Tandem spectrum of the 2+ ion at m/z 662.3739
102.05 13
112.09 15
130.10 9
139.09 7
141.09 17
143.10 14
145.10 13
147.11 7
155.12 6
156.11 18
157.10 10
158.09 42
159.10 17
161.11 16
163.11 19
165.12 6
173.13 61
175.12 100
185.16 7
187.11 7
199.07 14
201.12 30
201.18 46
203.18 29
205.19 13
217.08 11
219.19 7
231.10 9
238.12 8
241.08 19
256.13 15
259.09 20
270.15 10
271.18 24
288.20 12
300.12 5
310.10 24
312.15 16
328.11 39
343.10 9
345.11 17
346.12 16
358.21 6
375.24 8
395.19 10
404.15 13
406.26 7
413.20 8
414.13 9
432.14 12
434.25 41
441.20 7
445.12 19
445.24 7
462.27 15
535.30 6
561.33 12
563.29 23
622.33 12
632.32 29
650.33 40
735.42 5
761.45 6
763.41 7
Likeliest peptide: [iTRAQ8plex]-EESIVSSLR
Reliability: secure
Next best: none close
Formula: C49[13C]7H98N15[15N]O20
Monoisotopic mass: 1322.7348 Da
Mass error: -1.2 ppm
Intensity explained: 39%
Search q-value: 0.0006
Protein: ADP-ribosylation factor GTPase-activating protein 3 (Arfgap3, Q4KLN7)
Residues: 269-277
Observed mass: 1322.733 Da
Order taken from the database: none
Annotation: 175.12 = y1, 158.09 = y1-NH3, 434.25 = b1, 650.33 = b3, 632.32 = b3-H2O, 271.18 = y2-NH3, 563.29 = b2, 112.09 = immonium R-NH3, 462.27 = y4, 102.05 = immonium E, 622.33 = a3, 561.33 = y5, 288.20 = y2, 375.24 = y3, 445.24 = y4-NH3, 763.41 = b4, 406.26 = a1, 535.30 = a2, 761.45 = y7, 358.21 = y3-NH3, 735.42 = a4

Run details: Material from Rattus rattus was analysed. Conditions of this sample: material: INS-1E insulinoma cells; strain: INS-1E. Peptides were produced with trypsin as the protease. Acquisition details: instrument LTQ Orbitrap Velos, fragmentation HCD.